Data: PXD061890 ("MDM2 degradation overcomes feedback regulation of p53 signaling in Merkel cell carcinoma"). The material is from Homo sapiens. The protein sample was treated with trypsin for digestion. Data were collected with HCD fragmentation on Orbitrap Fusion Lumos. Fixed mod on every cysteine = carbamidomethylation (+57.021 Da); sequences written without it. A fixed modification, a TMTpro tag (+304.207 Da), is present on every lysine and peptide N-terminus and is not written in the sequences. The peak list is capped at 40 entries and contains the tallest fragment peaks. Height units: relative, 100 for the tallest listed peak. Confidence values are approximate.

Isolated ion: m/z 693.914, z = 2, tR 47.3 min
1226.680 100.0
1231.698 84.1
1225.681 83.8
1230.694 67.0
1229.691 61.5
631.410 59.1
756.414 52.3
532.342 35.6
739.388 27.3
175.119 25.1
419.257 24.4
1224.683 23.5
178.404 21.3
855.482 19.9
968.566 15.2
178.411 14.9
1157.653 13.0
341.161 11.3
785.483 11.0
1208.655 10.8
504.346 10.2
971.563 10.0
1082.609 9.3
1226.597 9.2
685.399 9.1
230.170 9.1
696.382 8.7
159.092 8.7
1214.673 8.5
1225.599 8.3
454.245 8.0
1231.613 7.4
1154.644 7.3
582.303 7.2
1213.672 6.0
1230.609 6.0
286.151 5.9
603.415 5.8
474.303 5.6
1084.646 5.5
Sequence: NIVPGWLQR
Estimated confidence: confident
Modifications: only the fixed ones | Molecular formula: C58[13C]7H104N16[15N]2O15 | Calculated mass: 1385.8104 Da | Share of listed intensity explained: 38% | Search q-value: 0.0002 | Species: Homo sapiens | Precursor neutral mass: 1385.813 Da | Stretches of unproven order: P4-G5
Peak identities:
1226.680 100.0 = n/a
1231.698 84.1 = n/a
1225.681 83.8 = n/a
1230.694 67.0 = n/a
1229.691 61.5 = n/a
631.410 59.1 = b3
756.414 52.3 = y6
532.342 35.6 = b2
739.388 27.3 = y6-NH3
175.119 25.1 = y1
419.257 24.4 = b1
1224.683 23.5 = n/a
178.404 21.3 = n/a
855.482 19.9 = y7
968.566 15.2 = y8
178.411 14.9 = n/a
1157.653 13.0 = n/a
341.161 11.3 = int PGW
785.483 11.0 = b5
1208.655 10.8 = n/a
504.346 10.2 = a2
971.563 10.0 = b6
1082.609 9.3 = n/a
1226.597 9.2 = n/a
685.399 9.1 = prec-NH3²⁺
230.170 9.1 = n/a
696.382 8.7 = n/a
159.092 8.7 = imm. W
1214.673 8.5 = n/a
1225.599 8.3 = n/a
454.245 8.0 = int PGWL
1231.613 7.4 = n/a
1154.644 7.3 = n/a
582.303 7.2 = int PGWLQ
1213.672 6.0 = n/a
1230.609 6.0 = n/a
286.151 5.9 = y2-NH3
603.415 5.8 = a3
474.303 5.6 = n/a
1084.646 5.5 = b7